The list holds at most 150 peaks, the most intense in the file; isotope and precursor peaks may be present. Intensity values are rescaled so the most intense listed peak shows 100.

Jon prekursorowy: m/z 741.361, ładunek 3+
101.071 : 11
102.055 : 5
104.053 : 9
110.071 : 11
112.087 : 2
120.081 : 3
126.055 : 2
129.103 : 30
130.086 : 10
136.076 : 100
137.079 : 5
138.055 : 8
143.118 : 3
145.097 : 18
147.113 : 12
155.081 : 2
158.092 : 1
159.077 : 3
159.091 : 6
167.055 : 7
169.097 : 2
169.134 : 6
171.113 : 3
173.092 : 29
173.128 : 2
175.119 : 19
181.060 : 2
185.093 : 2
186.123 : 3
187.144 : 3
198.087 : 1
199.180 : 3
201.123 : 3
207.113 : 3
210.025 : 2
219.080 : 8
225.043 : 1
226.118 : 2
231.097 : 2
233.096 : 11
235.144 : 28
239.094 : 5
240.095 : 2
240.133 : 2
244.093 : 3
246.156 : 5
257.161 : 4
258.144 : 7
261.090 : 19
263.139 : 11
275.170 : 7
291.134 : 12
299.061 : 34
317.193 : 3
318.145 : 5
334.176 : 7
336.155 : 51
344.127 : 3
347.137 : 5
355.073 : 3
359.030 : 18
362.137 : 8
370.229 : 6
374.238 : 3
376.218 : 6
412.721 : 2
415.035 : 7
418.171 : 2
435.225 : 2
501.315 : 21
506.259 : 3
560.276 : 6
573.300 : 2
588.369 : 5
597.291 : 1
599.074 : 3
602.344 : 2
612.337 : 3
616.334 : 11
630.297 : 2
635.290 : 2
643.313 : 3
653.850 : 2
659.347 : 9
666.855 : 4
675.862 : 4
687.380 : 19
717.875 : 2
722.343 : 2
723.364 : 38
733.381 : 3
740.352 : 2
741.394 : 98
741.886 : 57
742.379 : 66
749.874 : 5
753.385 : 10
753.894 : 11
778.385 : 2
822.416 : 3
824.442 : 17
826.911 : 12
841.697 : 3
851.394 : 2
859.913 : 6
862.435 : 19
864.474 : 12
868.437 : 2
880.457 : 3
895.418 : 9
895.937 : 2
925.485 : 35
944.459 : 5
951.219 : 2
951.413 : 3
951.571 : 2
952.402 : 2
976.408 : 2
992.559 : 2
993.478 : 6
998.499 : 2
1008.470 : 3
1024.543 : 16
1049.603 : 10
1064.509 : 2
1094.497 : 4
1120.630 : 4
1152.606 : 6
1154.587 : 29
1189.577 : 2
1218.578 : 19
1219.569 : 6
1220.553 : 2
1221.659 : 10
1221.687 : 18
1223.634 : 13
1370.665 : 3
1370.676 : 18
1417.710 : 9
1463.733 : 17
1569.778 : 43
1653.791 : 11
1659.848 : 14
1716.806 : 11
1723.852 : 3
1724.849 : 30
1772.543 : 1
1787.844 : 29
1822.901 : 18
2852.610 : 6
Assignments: 101.071 Imm-Q, 104.053 Imm-M, 110.071 Imm-H, 112.087 Imm-R-NH3, 136.076 Imm-Y, 137.079 Imm-Y M+1, 143.118 internal-VA-CO, 145.097 a2, 155.081 b2-H2O, 158.092 y1-NH3, 171.113 internal-VA, 173.092 b2, 173.128 internal-VT-CO, 175.119 y1, 201.123 internal-VT, 219.080 internal-AM(ox), 235.144 internal-YV-CO, 246.156 y2, 263.139 internal-YV, 317.193 y3, 318.145 b3-H2O, 334.176 internal-AYV, 336.155 b3, 347.137 internal-M(ox)AQ, 412.721 y8 2+, 435.225 b4, 501.315 y5, 506.259 b5, 612.337 y12 2+, 616.334 y6, 635.290 b6-H2O, 687.380 y7, 717.875 y14-CH4SO 2+, 749.874 y14 2+, 824.442 y8, 925.485 y9, 1024.543 y10, 1152.606 y11, 1223.634 y12, 1370.676 y13, 1569.778 y15, 1716.806 y16, 1723.852 y17-CH4SO, 1787.844 y17
Likeliest peptide: TAYVAM(ox)AQM(ox)AQVTHADALAAR
P(correct): 99%
Share of listed intensity explained: 39%; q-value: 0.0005; Observed mass: 2221.061 Da; Residues the ladder does not order: T1-A2, A17-L18

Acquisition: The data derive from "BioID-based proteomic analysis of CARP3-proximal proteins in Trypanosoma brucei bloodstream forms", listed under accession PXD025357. Source species: Trypanosoma brucei. For digestion, trypsin was used. Instrument = Q Exactive. The peak lists were processed by MaxQuant, which moves fragments of known charge to their 1+ m/z.